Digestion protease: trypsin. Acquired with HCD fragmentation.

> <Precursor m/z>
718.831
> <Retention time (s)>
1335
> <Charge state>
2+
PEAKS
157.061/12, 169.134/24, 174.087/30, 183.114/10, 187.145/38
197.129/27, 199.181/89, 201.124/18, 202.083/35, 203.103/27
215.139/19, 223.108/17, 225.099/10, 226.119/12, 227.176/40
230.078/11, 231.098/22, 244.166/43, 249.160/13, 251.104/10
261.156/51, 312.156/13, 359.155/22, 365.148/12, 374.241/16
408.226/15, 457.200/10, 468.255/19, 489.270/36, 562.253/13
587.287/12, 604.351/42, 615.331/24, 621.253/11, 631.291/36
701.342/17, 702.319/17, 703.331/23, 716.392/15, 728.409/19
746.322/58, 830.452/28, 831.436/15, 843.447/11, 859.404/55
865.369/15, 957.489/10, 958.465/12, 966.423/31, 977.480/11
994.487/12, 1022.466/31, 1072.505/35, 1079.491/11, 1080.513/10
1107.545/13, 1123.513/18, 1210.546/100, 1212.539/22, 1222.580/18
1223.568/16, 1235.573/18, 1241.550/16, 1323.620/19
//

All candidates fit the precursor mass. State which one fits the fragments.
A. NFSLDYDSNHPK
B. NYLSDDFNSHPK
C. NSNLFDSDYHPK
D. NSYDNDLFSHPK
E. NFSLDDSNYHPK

Result: D, NSYDNDLFSHPK. The counts of b and y ions that match are 1 for A, 2 for B, 3 for C, 10 for D and 1 for E.

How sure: secure, 99%
Matched peaks: 174.087 a2, 202.083 b2, 244.166 y2, 365.148 b3, 468.255 y4, 615.331 y5, 728.409 y6, 843.447 y7, 957.489 y8, 1072.505 y9, 1235.573 y10